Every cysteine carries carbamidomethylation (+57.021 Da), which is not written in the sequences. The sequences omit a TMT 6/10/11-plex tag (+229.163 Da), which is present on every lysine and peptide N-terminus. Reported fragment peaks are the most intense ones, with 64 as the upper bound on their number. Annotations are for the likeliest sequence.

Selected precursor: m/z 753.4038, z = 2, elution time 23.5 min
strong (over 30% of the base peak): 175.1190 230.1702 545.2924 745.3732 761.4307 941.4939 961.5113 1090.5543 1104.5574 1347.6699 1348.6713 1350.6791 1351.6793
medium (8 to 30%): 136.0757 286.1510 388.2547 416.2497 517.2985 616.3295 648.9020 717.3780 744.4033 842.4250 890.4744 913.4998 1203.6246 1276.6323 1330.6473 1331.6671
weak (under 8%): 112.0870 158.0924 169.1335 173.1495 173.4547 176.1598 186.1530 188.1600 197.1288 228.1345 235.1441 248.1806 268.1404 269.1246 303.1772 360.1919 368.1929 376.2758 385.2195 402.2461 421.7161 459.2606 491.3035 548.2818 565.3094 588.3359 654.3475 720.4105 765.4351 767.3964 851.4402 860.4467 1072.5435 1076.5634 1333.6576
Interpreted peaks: 112.0870 = imm R-NH3, 136.0757 = imm Y, 158.0924 = y1-NH3, 169.1335 = int PV-CO, 175.1190 = y1, 197.1288 = int PV, 228.1345 = int VQ, 230.1702 = intact tag, 286.1510 = y2-NH3, 303.1772 = y2, 360.1919 = int PVY, 385.2195 = y3-NH3, 388.2547 = a1, 402.2461 = y3, 416.2497 = b1, 459.2606 = int PVYV, 517.2985 = a2, 545.2924 = b2, 548.2818 = y4-NH3, 565.3094 = y4, 588.3359 = a3, 616.3295 = b3, 717.3780 = a4, 744.4033 = p-H2O++, 745.3732 = b4, 761.4307 = y6, 842.4250 = b5, 890.4744 = y7, 913.4998 = a6, 941.4939 = b6, 961.5113 = y8, 1072.5435 = y9-H2O, 1076.5634 = a7, 1090.5543 = y9, 1104.5574 = b7, 1203.6246 = b8
Call: WEAEPVYVQR
Estimated confidence: very strong, 99%
Modifications: only the fixed ones; Formula: C67[13C]4H105N16[15N]O19; Calculated mass: 1504.7877 Da; Matched intensity: 66%; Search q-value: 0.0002; Protein match: Zinc-alpha-2-glycoprotein (AZGP1, P25311); Order not shown by the fragments: none

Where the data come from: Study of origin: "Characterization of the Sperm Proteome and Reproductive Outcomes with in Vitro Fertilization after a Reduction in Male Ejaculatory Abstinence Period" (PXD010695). Sample from Homo sapiens. Sample details: material: sperm from semen; clinical group: normal. The peptides result from digestion with trypsin. Spectra from Orbitrap Fusion, fragmentation method HCD.